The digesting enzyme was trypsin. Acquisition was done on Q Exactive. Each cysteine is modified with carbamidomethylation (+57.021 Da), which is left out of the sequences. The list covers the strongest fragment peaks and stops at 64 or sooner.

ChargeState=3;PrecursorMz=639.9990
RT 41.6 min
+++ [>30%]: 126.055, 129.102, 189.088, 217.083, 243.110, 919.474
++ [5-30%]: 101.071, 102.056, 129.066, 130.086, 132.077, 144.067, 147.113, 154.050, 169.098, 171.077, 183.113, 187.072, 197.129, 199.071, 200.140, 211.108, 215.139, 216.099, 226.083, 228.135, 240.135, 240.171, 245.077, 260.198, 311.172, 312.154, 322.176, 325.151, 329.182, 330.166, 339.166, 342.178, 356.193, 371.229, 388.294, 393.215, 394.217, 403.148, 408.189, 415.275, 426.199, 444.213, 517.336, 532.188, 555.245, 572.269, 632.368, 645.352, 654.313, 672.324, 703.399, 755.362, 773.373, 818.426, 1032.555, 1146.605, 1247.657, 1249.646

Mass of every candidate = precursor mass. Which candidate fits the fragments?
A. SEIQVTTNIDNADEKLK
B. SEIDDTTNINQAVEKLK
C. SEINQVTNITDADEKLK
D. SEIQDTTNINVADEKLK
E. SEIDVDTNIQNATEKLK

Answer: C, SEINQVTNITDADEKLK.

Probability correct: 0.99
Explained peaks:
  101.071 Q immonium
  102.056 E immonium
  129.102 y1-H2O
  130.086 y1-NH3
  147.113 y1
  187.072 DA internal
  189.088 a2
  197.129 IT-H2O internal
  199.071 b2-H2O
  200.140 IN-CO internal
  215.139 IT internal
  216.099 TN internal
  217.083 b2
  228.135 IN internal
  243.110 NQ internal
  245.077 DE internal
  260.198 y2
  311.172 QVT-H2O internal
  312.154 b3-H2O
  329.182 QVT internal
  330.166 b3
  342.178 NQV internal
  356.193 INQ internal
  371.229 EKL internal
  388.294 y3
  403.148 TDAD internal
  426.199 b4-H2O
  444.213 b4
  517.336 y4
  555.245 b5-NH3
  572.269 b5
  632.368 y5
  654.313 b6-NH3
  703.399 y6
  755.362 b7-NH3
  818.426 y7
  919.474 y8
  1032.555 y9
  1146.605 y10
  1247.657 y11